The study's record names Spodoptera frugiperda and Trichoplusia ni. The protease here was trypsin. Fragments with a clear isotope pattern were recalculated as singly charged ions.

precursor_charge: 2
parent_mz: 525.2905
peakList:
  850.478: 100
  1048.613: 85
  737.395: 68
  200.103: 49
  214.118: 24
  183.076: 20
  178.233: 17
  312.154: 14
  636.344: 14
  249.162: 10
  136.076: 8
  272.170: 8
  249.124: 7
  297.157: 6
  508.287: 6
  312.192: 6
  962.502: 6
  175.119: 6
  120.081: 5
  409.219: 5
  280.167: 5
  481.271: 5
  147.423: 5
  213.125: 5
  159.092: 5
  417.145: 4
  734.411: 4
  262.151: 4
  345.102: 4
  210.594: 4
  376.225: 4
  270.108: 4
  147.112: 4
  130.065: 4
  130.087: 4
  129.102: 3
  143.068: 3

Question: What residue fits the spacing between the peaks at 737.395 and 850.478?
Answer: For a gap of 113.083, the match is leucine or isoleucine (L/I), with residue mass 113.084.

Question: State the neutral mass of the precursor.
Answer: 1048.566 Da. Working: subtract the proton mass 1.00728 from the m/z, then multiply by 2.

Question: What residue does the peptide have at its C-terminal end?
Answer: R = arginine.

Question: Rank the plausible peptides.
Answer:
  AQLTQVFSR: very high

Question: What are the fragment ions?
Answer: {"y7": 850.48, "y6": 737.40, "b2": 200.10, "b2-NH3": 183.08, "y5": 636.34, "y4": 508.29, "y1": 175.12, "imm. F": 120.08, "y3": 409.22, "y2": 262.15}